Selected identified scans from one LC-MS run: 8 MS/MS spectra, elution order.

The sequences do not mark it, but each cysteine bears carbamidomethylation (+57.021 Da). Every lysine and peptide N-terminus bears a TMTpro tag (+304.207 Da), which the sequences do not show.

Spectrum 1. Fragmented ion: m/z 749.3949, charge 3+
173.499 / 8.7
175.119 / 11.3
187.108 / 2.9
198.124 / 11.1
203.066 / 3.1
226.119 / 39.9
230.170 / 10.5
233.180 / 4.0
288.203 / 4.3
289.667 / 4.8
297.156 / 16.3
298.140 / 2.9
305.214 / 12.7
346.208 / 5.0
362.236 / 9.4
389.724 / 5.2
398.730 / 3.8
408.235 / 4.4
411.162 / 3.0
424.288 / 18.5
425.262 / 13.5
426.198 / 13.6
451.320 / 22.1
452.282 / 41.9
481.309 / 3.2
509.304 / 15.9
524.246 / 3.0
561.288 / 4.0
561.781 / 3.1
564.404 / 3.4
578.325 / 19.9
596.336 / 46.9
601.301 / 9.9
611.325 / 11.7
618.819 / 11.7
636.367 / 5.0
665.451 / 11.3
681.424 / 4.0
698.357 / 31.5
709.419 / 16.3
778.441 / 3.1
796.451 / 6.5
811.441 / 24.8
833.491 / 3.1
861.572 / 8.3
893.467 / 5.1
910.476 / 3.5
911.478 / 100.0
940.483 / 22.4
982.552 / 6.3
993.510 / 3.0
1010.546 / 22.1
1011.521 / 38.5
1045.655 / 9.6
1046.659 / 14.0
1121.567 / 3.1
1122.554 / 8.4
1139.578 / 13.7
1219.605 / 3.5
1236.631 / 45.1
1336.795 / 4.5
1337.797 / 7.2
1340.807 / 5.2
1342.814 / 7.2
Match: GFSLSDVPQAEISGEHLR
Est. probability: 99%
Molecular formula: C92[13C]7H157N25[15N]2O32
Monoisotopic mass: 2245.1664 Da
Bond coverage: 16 of 17
Protein's organism: Rattus norvegicus
Measured neutral mass: 2245.163 Da
Stretches of unproven order: G14-E15
Peak identities: b6 (911.48), b3 (596.34), y11 (1236.63), internal-PQ (226.12), y9 (1011.52), y6 (698.36), y7 (811.44), y8 (940.48), b7 (1010.55), b3-H2O (578.33), b4 (709.42), internal-PQA (297.16), b2 (509.30), y10 (1139.58), internal-PQAE (426.20), y3 (425.26), intact tag (305.21), y11(2+) (618.82), y5 (611.33), y1 (175.12), internal-PQ-CO (198.12), b1 (362.24), y10-NH3 (1122.55), b5 (796.45), a7 (982.55), b6-H2O (893.47), y3-NH3 (408.24), y2 (288.20), a4 (681.42), y10-H2O(2+) (561.29), y11-NH3 (1219.61), a2 (481.31), y10-H2O (1121.57), y10-NH3(2+) (561.78), b5-H2O (778.44), internal-SD (203.07), y9-H2O (993.51), internal-SGEH (411.16)

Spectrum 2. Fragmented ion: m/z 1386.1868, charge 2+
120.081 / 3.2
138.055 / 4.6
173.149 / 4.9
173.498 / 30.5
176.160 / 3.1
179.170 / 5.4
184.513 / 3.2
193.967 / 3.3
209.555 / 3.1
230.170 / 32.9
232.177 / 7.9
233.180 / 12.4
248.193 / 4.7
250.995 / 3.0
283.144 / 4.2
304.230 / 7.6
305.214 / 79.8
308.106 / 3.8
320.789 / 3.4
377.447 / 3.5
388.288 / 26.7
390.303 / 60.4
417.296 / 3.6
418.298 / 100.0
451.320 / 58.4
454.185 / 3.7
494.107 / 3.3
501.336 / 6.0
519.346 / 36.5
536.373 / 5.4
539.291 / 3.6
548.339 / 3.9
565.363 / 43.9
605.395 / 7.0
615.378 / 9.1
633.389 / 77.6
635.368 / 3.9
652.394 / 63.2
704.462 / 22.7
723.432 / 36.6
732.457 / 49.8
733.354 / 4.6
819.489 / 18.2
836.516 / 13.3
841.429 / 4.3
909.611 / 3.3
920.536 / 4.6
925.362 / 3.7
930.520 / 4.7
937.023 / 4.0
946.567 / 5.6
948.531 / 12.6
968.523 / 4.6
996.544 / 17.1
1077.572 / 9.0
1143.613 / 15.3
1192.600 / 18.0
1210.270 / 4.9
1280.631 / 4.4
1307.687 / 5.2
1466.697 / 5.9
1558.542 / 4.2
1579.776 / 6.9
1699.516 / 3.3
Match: ITNVSEEDSGEYFCLASNK
Est. probability: 99%
Molecular formula: C107[13C]14H189N25[15N]4O42S
Monoisotopic mass: 2770.3617 Da
Bond coverage: 15 of 18
Protein's organism: Rattus norvegicus
Measured neutral mass: 2770.359 Da
Stretches of unproven order: S9-Y12
Peak identities: b1 (418.30), intact tag (305.21), b3 (633.39), y3 (652.39), a1 (390.30), y1 (451.32), b4 (732.46), y2 (565.36), y4 (723.43), b2 (519.35), a4 (704.46), b5 (819.49), b8 (1192.60), y6 (996.54), y7 (1143.61), y5 (836.52), b6 (948.53), b3-H2O (615.38), b7 (1077.57), a3 (605.40), y11 (1579.78), b2-H2O (501.34), b6-H2O (930.52), a6 (920.54), y2-NH3 (548.34), y3-NH3 (635.37), internal-FC (308.11), F immonium (120.08)

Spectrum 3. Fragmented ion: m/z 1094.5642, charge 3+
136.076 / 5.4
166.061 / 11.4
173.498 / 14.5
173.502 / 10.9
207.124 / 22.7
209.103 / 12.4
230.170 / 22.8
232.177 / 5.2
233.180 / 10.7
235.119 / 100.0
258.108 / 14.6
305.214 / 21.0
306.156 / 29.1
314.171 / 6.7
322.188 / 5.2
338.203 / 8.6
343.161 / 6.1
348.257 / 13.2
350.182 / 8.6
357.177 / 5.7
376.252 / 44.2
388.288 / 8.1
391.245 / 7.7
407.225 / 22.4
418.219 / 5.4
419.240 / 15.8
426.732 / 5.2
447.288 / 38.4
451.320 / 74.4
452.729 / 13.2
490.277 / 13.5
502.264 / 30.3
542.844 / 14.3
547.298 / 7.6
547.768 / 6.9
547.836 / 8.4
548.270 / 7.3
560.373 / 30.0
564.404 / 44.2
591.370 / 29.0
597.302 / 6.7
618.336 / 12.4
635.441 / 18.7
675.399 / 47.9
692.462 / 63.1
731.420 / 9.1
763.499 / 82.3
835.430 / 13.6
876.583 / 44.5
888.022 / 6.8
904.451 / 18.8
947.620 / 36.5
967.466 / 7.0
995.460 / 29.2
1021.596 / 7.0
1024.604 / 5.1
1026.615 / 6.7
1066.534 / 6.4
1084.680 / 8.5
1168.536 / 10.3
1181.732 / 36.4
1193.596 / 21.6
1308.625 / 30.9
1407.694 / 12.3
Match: AALDCCVVDVQEYSADPHAIAGALK
Est. probability: 99%
Molecular formula: C130[13C]14H231N33[15N]4O45S2
Monoisotopic mass: 3280.6717 Da
Bond coverage: 18 of 24
Protein's organism: Rattus norvegicus
Measured neutral mass: 3280.671 Da
Stretches of unproven order: Q11-D16
Peak identities: internal-PH (235.12), y5 (763.50), y1 (451.32), y4 (692.46), b4 (675.40), y6 (876.58), b1 (376.25), y2 (564.40), b2 (447.29), y7 (947.62), y9 (1181.73), b9 (1308.63), b3 (560.37), b6 (995.46), internal-PHA (306.16), y9(2+) (591.37), internal-PH-CO (207.12), b8 (1193.60), intact tag (305.21), y3 (635.44), internal-PHAI (419.24), internal-QE (258.11), y8(2+) (542.84), b5 (835.43), internal-PHAIA (490.28), a1 (348.26), internal-HA (209.10), b10 (1407.69), y8 (1084.68), internal-PHAIAG (547.30), a6 (967.47), internal-VVD (314.17), internal-DVQ (343.16), internal-VQE (357.18), Y immonium (136.08), internal-HAI (322.19)

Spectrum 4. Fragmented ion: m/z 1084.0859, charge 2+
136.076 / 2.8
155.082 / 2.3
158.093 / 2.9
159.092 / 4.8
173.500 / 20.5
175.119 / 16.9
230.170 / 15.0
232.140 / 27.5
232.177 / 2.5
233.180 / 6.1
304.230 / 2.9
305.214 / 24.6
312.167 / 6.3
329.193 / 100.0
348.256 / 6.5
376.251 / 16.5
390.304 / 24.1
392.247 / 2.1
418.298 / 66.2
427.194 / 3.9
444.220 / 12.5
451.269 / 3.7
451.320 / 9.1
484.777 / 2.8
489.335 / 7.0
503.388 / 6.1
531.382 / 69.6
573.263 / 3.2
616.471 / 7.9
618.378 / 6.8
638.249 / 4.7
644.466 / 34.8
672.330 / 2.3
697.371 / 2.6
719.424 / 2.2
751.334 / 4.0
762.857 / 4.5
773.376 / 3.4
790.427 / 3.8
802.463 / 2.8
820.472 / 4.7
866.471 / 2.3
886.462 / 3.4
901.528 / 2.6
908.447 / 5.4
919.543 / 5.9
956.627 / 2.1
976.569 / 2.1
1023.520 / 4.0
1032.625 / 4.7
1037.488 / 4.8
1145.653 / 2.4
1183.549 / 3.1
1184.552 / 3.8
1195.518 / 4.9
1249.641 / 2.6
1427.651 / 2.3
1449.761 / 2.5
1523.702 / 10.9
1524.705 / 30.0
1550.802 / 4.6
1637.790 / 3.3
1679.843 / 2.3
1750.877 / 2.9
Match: LLLPGWCHLTVEDGPR
Est. probability: 99%
Molecular formula: C92[13C]7H156N24[15N]2O26S
Monoisotopic mass: 2166.1580 Da
Bond coverage: 12 of 15
Protein's organism: Rattus norvegicus
Measured neutral mass: 2166.157 Da
Stretches of unproven order: P4-W6, G14-P15
Peak identities: y3 (329.19), b2 (531.38), b1 (418.30), b3 (644.47), intact tag (305.21), a1 (390.30), y1 (175.12), y4 (444.22), y13 (1523.70), a3 (616.47), y3-NH3 (312.17), a2 (503.39), W immonium (159.09), internal-PGWCH (638.25), internal-PGWCHL (751.33), y9 (1023.52), y4-NH3 (427.19), y10 M+1 (1184.55), internal-HLTV (451.27), y8 (886.46), y7 (773.38), y5 (573.26), y10 (1183.55), y1-NH3 (158.09), internal-PG (155.08), y6 (672.33)

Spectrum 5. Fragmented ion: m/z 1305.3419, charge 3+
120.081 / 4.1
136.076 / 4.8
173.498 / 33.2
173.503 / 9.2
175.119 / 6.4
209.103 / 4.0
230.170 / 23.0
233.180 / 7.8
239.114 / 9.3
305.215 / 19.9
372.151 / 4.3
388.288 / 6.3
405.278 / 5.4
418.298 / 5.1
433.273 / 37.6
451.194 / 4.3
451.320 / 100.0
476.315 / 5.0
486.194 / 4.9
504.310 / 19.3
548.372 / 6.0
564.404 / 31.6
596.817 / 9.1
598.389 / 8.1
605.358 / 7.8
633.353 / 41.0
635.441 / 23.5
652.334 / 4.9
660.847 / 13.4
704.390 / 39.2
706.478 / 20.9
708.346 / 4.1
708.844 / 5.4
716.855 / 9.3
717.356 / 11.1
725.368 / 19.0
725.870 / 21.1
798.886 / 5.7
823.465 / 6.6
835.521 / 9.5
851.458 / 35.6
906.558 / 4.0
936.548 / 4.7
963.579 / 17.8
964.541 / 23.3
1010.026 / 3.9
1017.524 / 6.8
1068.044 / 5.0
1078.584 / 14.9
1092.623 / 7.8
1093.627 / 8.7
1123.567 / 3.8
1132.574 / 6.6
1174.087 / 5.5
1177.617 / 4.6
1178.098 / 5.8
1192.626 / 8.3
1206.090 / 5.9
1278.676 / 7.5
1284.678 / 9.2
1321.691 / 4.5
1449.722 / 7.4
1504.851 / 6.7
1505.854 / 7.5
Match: QAEAFLNNQEYVLAHTEM(+15.99)PTTLEGAEAAIK
Est. probability: 99%
Molecular formula: C160[13C]14H275N39[15N]4O56S
Monoisotopic mass: 3913.0065 Da
Bond coverage: 19 of 29
Protein's organism: Rattus norvegicus
Measured neutral mass: 3913.004 Da
Stretches of unproven order: Q9-E10, Y11-A14, H15-M18, P19-L22
Peak identities: y1 (451.32), b3 (633.35), b4 (704.39), b1 (433.27), b5 (851.46), y2 (564.40), y3 (635.44), b6 (964.54), y4 (706.48), intact tag (305.22), b2 (504.31), y7 (963.58), b7 (1078.58), y5 (835.52), internal-HT (239.11), y8 M+1 (1093.63), b8 (1192.63), a3 (605.36), y8 (1092.62), y12 M+1 (1505.85), b10 (1449.72), y12 (1504.85), a5 (823.47), a1 (405.28), a2 (476.32), internal-NNQE (486.19), Y immonium (136.08), a6 (936.55), internal-NQE (372.15), F immonium (120.08), y6 (906.56), internal-AH (209.10), y16(2+) (1010.03)

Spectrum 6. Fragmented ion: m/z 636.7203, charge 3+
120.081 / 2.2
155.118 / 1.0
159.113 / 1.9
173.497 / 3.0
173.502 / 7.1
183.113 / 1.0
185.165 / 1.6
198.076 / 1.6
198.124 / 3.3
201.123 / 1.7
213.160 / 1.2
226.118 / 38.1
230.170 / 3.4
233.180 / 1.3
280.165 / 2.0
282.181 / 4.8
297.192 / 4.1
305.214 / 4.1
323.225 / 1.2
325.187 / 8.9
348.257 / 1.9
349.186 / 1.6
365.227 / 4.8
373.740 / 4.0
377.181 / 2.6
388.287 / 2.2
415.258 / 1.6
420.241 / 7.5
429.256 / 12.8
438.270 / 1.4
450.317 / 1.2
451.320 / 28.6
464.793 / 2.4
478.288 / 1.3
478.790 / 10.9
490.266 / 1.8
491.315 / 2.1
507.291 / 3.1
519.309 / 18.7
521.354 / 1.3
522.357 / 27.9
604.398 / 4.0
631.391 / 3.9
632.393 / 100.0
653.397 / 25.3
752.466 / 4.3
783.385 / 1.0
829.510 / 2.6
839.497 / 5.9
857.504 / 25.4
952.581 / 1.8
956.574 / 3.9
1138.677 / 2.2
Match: DVLPQVLSVMAK
Est. probability: 99%
Molecular formula: C74[13C]14H152N16[15N]4O23S
Monoisotopic mass: 1907.1411 Da
Bond coverage: 10 of 11
Protein's organism: Rattus norvegicus
Measured neutral mass: 1907.139 Da
Stretches of unproven order: P4-Q5
Peak identities: b3 (632.39), internal-PQ (226.12), y1 (451.32), y2 (522.36), b5 (857.50), y3 (653.40), b2 (519.31), internal-PQV (325.19), b1 (420.24), y5 (839.50), y4 (752.47), intact tag (305.21), a3 (604.40), b6 (956.57), internal-PQ-CO (198.12), a5 (829.51), b8-H2O (1138.68), a2 (491.32), y6 (952.58), internal-LS (201.12), internal-VL-CO (185.17), internal-VLPQ (438.27), internal-VL (213.16), internal-LS-H2O (183.11)

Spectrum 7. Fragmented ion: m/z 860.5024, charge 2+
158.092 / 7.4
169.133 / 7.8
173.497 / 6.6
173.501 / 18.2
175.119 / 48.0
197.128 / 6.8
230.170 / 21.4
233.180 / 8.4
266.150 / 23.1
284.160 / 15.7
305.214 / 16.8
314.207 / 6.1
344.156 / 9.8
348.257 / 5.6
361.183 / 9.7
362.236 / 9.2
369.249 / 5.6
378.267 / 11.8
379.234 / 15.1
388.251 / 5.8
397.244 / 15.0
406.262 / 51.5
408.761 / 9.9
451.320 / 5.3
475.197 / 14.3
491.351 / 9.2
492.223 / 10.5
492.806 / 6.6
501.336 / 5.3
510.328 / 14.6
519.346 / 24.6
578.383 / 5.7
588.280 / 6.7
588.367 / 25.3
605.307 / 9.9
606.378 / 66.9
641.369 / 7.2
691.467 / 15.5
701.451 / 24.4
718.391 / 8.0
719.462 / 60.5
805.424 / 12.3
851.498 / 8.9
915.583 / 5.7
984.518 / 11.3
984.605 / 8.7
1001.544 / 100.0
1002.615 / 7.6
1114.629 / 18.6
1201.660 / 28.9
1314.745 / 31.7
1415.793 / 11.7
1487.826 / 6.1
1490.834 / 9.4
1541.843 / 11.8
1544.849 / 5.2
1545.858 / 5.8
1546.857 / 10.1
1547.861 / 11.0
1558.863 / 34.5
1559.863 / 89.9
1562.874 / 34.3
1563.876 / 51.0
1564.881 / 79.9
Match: TLSIPVSLLMGER
Est. probability: 99%
Molecular formula: C70[13C]7H135N17[15N]2O22S
Monoisotopic mass: 1718.9925 Da
Bond coverage: 10 of 12
Protein's organism: Rattus norvegicus
Measured neutral mass: 1718.990 Da
Stretches of unproven order: P5-V6, G11-E12
Peak identities: y9 (1001.54), b3 (606.38), b4 (719.46), b1 (406.26), y1 (175.12), y12 (1314.75), y11 (1201.66), b3-H2O (588.37), b2 (519.35), b4-H2O (701.45), internal-PVS-H2O (266.15), y10 (1114.63), intact tag (305.21), internal-PVS (284.16), a4 (691.47), internal-SIPV (397.24), internal-PVSLL (510.33), y4-NH3 (475.20), y7 (805.42), a1 (378.27), y9-NH3 (984.52), y4 (492.22), y5 (605.31), y3-NH3 (344.16), y3 (361.18), a2 (491.35), precursor-H2O(2+) (851.50), b7-H2O (984.61), y6 (718.39), internal-PV-CO (169.13), b7 (1002.62), y1-NH3 (158.09), internal-PVSLLM (641.37), internal-PV (197.13), y5-NH3 (588.28), internal-LSI (314.21), b6 (915.58), a3 (578.38), b2-H2O (501.34)

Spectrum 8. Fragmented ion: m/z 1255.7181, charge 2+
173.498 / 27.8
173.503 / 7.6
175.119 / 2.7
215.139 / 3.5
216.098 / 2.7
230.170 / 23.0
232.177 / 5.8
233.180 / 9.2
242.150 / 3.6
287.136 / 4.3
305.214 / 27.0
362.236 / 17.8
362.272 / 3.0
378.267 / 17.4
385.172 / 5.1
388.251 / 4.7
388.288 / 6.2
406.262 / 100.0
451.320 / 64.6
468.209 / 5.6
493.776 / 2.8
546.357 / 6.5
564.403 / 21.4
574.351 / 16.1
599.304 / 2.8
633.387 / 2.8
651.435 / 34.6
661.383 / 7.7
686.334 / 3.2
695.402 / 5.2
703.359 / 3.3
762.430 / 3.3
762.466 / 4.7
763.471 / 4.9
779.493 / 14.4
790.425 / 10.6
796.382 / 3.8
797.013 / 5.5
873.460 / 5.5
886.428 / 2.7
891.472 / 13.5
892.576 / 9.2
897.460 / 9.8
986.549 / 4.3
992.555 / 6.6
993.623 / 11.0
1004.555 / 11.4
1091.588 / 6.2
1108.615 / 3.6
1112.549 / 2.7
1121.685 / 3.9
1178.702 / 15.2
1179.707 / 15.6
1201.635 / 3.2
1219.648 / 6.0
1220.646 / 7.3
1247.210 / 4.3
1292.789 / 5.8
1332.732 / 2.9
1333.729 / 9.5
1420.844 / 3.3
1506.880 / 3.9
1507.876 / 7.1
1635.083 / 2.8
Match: TPASETLSQLGQTLQSLK
Est. probability: 99%
Molecular formula: C97[13C]14H190N24[15N]4O36
Monoisotopic mass: 2509.4249 Da
Bond coverage: 16 of 17
Protein's organism: Rattus norvegicus
Measured neutral mass: 2509.422 Da
Stretches of unproven order: P2-A3
Peak identities: b1 (406.26), y1 (451.32), y3 (651.44), intact tag (305.21), y2 (564.40), a1 (378.27), b3 (574.35), y8 M+1 (1179.71), y8 (1178.70), y4 (779.49), b6 (891.47), b7 (1004.56), y6 (993.62), b5 (790.43), y5 (892.58), b4 (661.38), b9 M+1 (1220.65), y11 M+1 (1507.88), a3 (546.36), b8 (1091.59), b9 (1219.65), b6-H2O (873.46), internal-PASE (385.17), y4-NH3 (762.47), internal-GQT (287.14), b7-H2O (986.55), precursor-NH3(2+) (1247.21), y7 (1121.69), y11 (1506.88), internal-QL (242.15), internal-TL (215.14), a5 (762.43), b9-H2O (1201.64), b10 (1332.73), a4 (633.39), internal-PASETL (599.30), internal-SQ (216.10)

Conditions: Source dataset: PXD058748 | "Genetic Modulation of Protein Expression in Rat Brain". The sample is from Rattus norvegicus. Sample details: material: whole brain. The proteins underwent trypsin digestion. Instrument and fragmentation method: Orbitrap Fusion, HCD.